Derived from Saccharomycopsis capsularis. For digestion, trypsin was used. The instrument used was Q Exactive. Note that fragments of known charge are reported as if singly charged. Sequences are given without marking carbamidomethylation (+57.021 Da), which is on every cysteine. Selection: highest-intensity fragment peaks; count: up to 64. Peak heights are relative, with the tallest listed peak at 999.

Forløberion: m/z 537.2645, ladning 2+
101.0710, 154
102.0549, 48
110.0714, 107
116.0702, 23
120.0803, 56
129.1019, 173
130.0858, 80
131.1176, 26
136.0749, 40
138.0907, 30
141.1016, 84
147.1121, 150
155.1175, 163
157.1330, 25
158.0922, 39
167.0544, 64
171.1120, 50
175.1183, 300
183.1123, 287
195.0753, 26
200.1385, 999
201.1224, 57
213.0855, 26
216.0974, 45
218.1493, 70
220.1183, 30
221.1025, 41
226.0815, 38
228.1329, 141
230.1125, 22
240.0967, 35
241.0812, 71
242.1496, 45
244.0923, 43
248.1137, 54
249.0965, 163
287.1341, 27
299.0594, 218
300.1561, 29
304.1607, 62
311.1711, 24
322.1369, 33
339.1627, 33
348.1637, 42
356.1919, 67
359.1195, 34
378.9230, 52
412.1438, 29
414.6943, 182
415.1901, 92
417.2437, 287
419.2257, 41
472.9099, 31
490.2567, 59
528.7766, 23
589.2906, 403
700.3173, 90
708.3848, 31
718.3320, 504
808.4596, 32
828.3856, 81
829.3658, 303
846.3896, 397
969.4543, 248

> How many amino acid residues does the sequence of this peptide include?
Residue count: 9.

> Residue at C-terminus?
Arginine (R)

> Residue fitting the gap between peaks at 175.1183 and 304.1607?
The residue mass of glutamate (E) is 129.0426, which matches the gap of 129.0424.

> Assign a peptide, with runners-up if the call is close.
NLQEGDIER - very strong

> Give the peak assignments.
[(175.12, "y1"), (304.16, "y2"), (417.24, "y3"), (589.29, "y5"), (718.33, "y6"), (846.39, "y7"), (228.13, "b2"), (356.19, "b3"), (158.09, "y1-NH3"), (287.13, "y2-NH3"), (700.32, "y6-H2O"), (828.39, "y7-H2O"), (829.37, "y7-NH3"), (414.69, "y7-H2O(2+)"), (415.19, "y7-NH3(2+)"), (339.16, "b3-NH3"), (200.14, "a2"), (242.15, "int. LQ"), (101.07, "imm Q"), (102.05, "imm E")]

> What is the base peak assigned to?
m/z 200.1385, ion a2, the first 2 residues (NL), charge 1+, minus CO.

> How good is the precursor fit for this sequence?
Calculated m/z: 537.2647; error: -0.4 ppm.

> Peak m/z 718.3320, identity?
m/z 718.3320 is assigned as y6, that is, the last 6 residues (EGDIER), charge 1+.

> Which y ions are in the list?
y1, y2, y3, y5, y6 and y7.